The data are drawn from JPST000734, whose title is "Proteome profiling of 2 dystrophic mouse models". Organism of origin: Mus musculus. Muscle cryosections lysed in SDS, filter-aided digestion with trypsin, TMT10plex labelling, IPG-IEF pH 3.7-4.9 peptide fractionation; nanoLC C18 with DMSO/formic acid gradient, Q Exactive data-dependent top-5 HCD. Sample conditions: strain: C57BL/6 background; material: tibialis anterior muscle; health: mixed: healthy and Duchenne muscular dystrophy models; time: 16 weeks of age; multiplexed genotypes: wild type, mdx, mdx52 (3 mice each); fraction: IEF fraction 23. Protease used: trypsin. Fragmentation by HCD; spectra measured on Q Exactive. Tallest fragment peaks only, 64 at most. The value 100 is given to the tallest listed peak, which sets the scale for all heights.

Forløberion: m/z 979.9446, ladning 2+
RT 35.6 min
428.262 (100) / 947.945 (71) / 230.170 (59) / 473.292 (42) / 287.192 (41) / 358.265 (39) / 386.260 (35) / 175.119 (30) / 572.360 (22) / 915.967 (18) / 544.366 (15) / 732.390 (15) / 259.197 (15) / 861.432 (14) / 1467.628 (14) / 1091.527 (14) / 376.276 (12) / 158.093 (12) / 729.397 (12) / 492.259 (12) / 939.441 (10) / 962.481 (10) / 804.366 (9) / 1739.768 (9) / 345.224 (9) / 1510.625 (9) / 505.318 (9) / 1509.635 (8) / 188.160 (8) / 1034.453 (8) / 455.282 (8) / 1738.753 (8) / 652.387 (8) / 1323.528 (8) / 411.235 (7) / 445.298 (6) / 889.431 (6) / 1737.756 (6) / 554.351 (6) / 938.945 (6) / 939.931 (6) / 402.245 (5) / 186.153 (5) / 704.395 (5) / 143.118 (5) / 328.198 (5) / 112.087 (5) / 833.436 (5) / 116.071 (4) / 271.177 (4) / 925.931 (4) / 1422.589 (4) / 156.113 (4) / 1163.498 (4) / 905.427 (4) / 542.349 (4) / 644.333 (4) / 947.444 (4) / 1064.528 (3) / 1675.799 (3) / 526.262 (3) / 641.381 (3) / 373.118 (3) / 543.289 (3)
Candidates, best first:
1. (+229.16)-GVSVC(+57.02)ETEC(+57.02)TDM(+15.99)GLR	very high, 99%
Theoretical neutral mass: 1957.8746 Da; Precursor mass error: +0.0 ppm; Share of listed intensity explained: 78%; Bond coverage: 11 of 14; Protein: Mitochondrial amidoxime reducing component 2 (Mtarc2, Q922Q1); Residues: 70-84; Organism: Mus musculus; Neutral mass: 1957.875 Da
Peak annotations:
  175.119 y1 +R
  345.224 y3 +GL
  492.259 y4 +M(+15.99)
  287.192 b1 +(+229.16)-G
  386.260 b2 +V
  473.292 b3 +S
  572.360 b4 +V
  732.390 b5 +C(+57.02)
  861.432 b6 +E
  962.481 b7 +T
  1091.527 b8 +E
  1467.628 b11 +C(+57.02)TD
  158.093 y1-NH3
  271.177 y2-NH3
  328.198 y3-NH3
  428.262 y4-CH4SO
  543.289 y5-CH4SO
  644.333 y6-CH4SO
  804.366 y7-CH4SO
  1034.453 y9-CH4SO
  1163.498 y10-CH4SO
  1323.528 y11-CH4SO
  1422.589 y12-CH4SO
  1509.635 y13-CH4SO
  455.282 b3-H2O
  554.351 b4-H2O
  259.197 a1
  358.265 a2
  445.298 a3
  544.366 a4
  704.395 a5
  833.436 a6
  947.945 p-CH4SO^2
  112.087 immonium R-NH3
  230.170 tag ion